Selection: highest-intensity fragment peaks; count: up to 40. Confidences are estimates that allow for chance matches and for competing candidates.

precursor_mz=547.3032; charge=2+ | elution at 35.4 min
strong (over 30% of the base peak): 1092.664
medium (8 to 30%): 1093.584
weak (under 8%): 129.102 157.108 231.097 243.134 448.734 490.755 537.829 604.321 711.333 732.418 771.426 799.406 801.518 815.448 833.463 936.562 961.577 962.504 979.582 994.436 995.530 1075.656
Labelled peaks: 604.321 = b(5), 732.418 = b(6), 833.463 = b(7), 962.504 = b(8), 243.134 = y(2)-H2O, 815.448 = b(7)-H2O
Peptide: RIYGNKTEL, good
Modified residues: none | Molecular formula: C48H80N14O15 | Calculated mass: 1092.5928 Da | Mass error: -0.8 ppm | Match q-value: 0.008 | Observed mass: 1092.592 Da

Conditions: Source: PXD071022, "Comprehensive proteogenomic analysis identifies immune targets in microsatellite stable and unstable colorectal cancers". Taxon: Homo sapiens. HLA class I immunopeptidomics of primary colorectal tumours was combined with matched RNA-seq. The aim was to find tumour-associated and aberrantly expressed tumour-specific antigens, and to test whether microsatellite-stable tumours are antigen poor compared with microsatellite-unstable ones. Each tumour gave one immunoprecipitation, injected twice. Conditions of this sample: material: primary tumor tissue (colon); clinical group: mucinous adenocarcinoma; extract: HLA class I peptides (W6/32 immunoprecipitation). Protease digestion: not performed. Acquisition was done on Orbitrap Ascend.